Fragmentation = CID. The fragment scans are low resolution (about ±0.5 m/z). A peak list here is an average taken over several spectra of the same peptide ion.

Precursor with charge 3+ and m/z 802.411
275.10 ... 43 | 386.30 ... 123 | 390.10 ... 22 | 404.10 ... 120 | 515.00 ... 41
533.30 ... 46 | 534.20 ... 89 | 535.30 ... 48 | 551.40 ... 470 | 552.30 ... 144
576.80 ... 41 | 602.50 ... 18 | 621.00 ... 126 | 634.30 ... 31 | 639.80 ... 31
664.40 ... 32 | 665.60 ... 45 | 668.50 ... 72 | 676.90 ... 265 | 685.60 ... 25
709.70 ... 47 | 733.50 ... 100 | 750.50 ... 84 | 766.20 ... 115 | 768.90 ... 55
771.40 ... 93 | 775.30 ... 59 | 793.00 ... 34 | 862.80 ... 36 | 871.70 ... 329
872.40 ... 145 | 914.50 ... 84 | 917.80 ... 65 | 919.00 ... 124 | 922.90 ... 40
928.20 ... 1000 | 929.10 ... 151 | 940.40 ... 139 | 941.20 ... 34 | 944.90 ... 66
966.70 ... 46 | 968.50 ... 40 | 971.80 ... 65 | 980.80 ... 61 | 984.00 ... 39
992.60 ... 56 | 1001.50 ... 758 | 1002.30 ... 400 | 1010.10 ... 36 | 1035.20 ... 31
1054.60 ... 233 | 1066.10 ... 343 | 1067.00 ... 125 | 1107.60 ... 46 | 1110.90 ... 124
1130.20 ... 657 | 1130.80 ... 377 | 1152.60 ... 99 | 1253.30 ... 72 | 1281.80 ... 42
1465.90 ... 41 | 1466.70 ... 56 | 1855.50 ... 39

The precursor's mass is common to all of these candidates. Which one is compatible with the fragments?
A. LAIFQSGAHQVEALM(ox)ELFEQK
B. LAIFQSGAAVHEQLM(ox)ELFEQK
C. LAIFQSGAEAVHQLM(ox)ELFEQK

Selected: A, LAIFQSGAHQVEALM(ox)ELFEQK. Count of matched b and y ions: 21 for A, 17 for B and 19 for C.

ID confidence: 99%
Explained peaks: 275.10 y2+, 386.30 y3-H2O+, 404.10 y3+, 533.30 y4-H2O+, 534.20 y4-NH3+ or y13-H2O+++, 551.40 y4+, 552.30 y4+ M+1, 664.40 y5+, 676.90 y11++ or b13++, 733.50 b14++, 771.40 b8-NH3+, 775.30 y6-H2O+, 871.70 b16++, 919.00 b17-H2O++, 928.20 b17++, 940.40 y7+, 992.60 b18-H2O++, 1001.50 b18++, 1054.60 y18++, 1066.10 b19++, 1107.60 y9-NH3+, 1110.90 y19++, 1130.20 b20++, 1152.60 b11+, 1281.80 b12+, 1465.90 b14+